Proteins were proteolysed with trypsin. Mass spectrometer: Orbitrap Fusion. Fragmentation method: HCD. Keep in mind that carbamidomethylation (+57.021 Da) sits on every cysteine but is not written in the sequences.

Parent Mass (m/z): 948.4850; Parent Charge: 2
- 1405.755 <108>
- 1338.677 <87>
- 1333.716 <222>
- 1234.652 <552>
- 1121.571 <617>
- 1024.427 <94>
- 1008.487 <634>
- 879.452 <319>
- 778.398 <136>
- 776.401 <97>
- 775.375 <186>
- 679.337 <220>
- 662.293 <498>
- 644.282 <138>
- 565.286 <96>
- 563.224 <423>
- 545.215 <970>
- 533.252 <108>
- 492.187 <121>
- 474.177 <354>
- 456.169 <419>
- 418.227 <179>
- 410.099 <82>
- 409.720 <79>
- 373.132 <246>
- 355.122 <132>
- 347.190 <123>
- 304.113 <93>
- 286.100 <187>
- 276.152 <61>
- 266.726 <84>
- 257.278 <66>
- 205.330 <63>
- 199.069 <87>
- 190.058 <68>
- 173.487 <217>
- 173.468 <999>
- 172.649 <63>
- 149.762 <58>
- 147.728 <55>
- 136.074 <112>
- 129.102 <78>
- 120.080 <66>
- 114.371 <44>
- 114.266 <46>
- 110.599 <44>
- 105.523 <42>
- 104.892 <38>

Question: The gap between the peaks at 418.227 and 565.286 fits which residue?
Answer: The gap equals 147.059 and corresponds to phenylalanine (F), which has a residue mass of 147.068.

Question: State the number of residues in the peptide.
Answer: 18 residues.

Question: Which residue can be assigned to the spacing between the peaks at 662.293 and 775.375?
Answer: The gap comes to 113.082. The residue that fits is leucine or isoleucine (L/I), residue mass 113.084.

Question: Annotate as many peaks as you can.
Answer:
120.08,immonium F
129.10,y1-H2O
199.07,b2-H2O
276.15,y2
286.10,b3-H2O
304.11,b3
347.19,y3
373.13,b4-H2O
418.23,y4
474.18,b5-H2O
492.19,b5
545.22,b6-H2O
563.22,b6
565.29,y5
644.28,b7-H2O
662.29,b7
679.34,y6
775.38,b8
778.40,y7
879.45,y8
1008.49,y9
1121.57,y10
1234.65,y11
1333.72,y12

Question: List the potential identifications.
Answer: [Acetyl]-SSSSTAVLLETVNFAAEK
How sure: 0.99
Also possible: none